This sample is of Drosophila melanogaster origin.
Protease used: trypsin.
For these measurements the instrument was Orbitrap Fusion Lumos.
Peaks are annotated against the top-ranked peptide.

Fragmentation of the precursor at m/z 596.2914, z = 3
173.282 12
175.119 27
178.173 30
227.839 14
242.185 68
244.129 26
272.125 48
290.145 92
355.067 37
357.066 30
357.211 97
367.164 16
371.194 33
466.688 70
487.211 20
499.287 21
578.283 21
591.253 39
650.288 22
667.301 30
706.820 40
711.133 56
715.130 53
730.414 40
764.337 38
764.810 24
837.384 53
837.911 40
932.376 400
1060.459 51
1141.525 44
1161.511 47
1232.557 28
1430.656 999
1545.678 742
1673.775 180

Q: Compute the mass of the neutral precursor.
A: 1785.852 Da, which is the difference m/z − 1.00728 multiplied by 3.

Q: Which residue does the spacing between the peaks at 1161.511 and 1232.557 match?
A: Spacing 71.046 -> alanine (A), residue mass 71.037.

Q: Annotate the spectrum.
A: {"175.119": "y1", "290.145": "y2", "591.253": "y4", "932.376": "y7", "466.688": "y7(2+)", "1060.459": "y8", "1161.511": "y9", "1232.557": "y10", "667.301": "y11(2+)", "1430.656": "y12", "1545.678": "y13", "1673.775": "y14", "837.384": "y14(2+)", "242.185": "b2", "357.211": "b3", "706.820": "y12-18(2+)", "764.337": "y13-18(2+)", "244.129": "int KD", "371.194": "int PTAT", "499.287": "int PTATK"}

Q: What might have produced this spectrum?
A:
* IKDPTATKPEDWDDR [high]

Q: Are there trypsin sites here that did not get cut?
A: Missed after K2; count 1.